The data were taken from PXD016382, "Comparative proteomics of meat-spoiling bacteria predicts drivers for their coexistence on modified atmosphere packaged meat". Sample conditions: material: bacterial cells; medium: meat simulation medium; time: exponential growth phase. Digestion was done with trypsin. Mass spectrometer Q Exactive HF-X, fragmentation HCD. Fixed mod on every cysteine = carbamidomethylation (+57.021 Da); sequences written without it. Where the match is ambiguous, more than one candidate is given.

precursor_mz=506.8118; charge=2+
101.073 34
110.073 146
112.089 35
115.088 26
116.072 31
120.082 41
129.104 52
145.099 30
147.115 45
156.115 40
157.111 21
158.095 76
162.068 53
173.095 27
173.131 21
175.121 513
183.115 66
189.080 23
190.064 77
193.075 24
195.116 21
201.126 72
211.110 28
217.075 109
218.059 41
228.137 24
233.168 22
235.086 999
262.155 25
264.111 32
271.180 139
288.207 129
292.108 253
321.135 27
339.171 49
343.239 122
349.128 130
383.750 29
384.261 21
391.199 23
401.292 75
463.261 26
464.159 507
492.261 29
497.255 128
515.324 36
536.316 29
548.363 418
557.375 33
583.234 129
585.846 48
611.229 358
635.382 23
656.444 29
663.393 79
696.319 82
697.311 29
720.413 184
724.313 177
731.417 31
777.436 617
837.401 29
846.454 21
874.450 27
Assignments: {"147.115": "y1", "343.239": "y3", "557.375": "y5", "656.444": "y6", "383.750": "y7-H2O++", "211.110": "b2-H2O", "339.171": "b3-H2O", "201.126": "a2"}
Proposed peptide: EVQVTIPVK
Confidence: good, 90%
Runners-up: none
Precursor error: +12.4 ppm; Bond coverage: 4 of 8; Taxon: Carnobacterium divergens; Neutral mass: 1011.609 Da; Residues the ladder does not order: E1-Q3, T5-I6, P7-V8